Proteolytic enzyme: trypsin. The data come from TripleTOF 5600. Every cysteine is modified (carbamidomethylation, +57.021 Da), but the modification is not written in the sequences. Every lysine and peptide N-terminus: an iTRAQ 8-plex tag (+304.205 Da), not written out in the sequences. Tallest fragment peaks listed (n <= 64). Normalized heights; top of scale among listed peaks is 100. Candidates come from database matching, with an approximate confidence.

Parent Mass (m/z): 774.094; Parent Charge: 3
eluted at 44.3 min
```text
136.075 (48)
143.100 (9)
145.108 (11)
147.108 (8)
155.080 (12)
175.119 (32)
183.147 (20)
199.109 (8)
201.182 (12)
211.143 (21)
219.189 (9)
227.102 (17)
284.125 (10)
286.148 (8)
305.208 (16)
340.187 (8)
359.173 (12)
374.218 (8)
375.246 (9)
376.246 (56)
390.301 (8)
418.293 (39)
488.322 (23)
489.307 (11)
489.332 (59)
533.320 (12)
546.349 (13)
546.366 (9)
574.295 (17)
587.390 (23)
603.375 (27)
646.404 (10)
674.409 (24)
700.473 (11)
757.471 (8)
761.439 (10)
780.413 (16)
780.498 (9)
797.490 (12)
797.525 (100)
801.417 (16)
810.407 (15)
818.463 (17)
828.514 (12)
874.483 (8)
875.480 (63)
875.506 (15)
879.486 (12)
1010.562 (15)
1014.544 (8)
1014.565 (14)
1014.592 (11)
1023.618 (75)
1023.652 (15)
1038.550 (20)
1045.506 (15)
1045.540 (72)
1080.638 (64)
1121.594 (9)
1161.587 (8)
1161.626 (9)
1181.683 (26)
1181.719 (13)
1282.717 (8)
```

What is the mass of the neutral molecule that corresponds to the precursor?
The expression (m/z − 1.00728) × 3 evaluates to 2319.260 Da.

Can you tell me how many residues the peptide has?
21 amino acid residues.

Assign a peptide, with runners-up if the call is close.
{"ALGGASGGYTTGPEPLVSLLR": "secure, 99%"}

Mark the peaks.
175.119 is y1, 488.322 is y4, 587.390 is y5, 700.473 is y6, 797.525 is y7, 1023.618 is y9, 1080.638 is y10, 1181.683 is y11, 1282.717 is y12, 780.413 is y15++, 376.246 is b1, 489.332 is b2, 546.349 is b3, 603.375 is b4, 674.409 is b5, 761.439 is b6, 818.463 is b7, 875.480 is b8, 1038.550 is b9, 780.498 is y7-NH3, 1121.594 is b10-H2O, 155.080 is int GP, 183.147 is int PL-CO, 211.143 is int PL, 227.102 is int PE, 284.125 is int GPE, 340.187 is int EPL, 136.075 is immonium Y

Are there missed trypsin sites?
Missed cleavages: none.

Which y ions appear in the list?
y1, y4, y5, y6, y7, y9, y10, y11, y12 and y15.

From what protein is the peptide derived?
2-amino-3-ketobutyrate coenzyme A ligase, mitochondrial (Gcat, O88986), residues 263 to 283.

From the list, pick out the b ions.
b1, b2, b3, b4, b5, b6, b7, b8 and b9.